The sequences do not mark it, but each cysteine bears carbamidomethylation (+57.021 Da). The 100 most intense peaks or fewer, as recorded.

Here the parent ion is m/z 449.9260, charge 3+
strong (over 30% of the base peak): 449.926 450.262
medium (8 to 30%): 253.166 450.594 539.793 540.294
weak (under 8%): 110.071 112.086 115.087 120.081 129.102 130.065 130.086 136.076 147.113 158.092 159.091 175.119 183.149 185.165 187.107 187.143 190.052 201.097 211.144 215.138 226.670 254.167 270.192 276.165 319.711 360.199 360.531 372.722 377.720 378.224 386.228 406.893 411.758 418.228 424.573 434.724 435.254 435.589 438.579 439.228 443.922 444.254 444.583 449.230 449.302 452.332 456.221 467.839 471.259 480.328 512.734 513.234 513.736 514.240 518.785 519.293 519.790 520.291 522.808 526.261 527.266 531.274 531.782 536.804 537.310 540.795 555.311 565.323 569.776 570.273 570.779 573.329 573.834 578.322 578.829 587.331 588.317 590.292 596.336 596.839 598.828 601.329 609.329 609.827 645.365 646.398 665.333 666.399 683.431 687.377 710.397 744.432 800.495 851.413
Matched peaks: 449.926 = precursor^3, 450.262 = precursor^3 iso1, 539.793 = y8^2, 450.594 = precursor^3 iso2, 540.294 = y8^2 iso1, 253.166 = b2-17, 175.119 = y1, 526.261 = y4, 540.795 = y8^2 iso2, 609.329 = y9-17^2, 444.254 = precursor-17^3, 159.091 = imm(W), 183.149 = int(PL-28), 136.076 = imm(Y), 480.328 = b4, 270.192 = b2, 211.144 = int(PL), 531.274 = y8-17^2, 443.922 = precursor-18^3, 665.333 = y5-17, 360.199 = y8^3, 587.331 = b9^2, 112.086 = imm(R-17), 536.804 = b8^2, 411.758 = b6^2, 439.228 = y3, 527.266 = y4 iso1, 851.413 = y6-17, 276.165 = y2, 609.827 = y9-17^2 iso1, 434.724 = y6^2, 578.322 = b9-18^2, 537.310 = b8^2 iso1, 254.167 = b2-17 iso1, 578.829 = b9-18^2 iso1, 360.531 = y8^3 iso1, 452.332 = a4, 158.092 = y1-17, 666.399 = b5
Call: LRPLWRSYTR [0.99]
Modifications: none
Precursor mass error: -0.7 ppm
Matched intensity: 73%
Measured neutral mass: 1346.756 Da

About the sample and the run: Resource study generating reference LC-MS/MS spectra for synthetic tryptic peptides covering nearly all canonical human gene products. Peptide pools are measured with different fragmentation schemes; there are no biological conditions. The sample: run type: standard. Fragmentation mode: HCD. Origin: chemical peptide synthesis.